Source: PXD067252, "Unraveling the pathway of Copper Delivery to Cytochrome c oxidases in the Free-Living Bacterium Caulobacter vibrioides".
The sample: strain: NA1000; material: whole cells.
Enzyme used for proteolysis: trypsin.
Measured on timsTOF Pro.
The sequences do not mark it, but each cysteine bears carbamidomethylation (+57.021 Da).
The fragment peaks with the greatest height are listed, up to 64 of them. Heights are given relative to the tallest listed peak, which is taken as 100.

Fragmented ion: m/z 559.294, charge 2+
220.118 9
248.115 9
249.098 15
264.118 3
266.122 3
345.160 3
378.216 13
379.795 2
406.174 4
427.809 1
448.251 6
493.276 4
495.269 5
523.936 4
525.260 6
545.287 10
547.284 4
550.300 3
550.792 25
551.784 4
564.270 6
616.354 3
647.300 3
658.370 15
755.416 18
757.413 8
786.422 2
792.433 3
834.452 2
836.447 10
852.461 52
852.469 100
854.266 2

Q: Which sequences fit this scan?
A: {"QHPPLANANR": 0.99}

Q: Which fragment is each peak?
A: [(852.469, "y8"), (550.792, "precursor-NH3 2+"), (755.416, "y7"), (658.370, "y6"), (249.098, "b2-NH3"), (378.216, "y7 2+"), (545.287, "y5"), (248.115, "b2-H2O"), (495.269, "y9 2+"), (493.276, "int PPLAN"), (550.300, "precursor-H2O 2+"), (345.160, "b3-H2O"), (266.122, "b2")]

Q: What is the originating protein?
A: Endo-1,3-1,4-beta glucanase-related protein (CCNA_01698, A0A0H3C8R4), residues 163 to 172.

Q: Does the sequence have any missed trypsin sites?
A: The peptide contains none.

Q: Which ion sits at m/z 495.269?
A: m/z 495.269 represents y9 2+, namely the last 9 residues (HPPLANANR), charge 2+.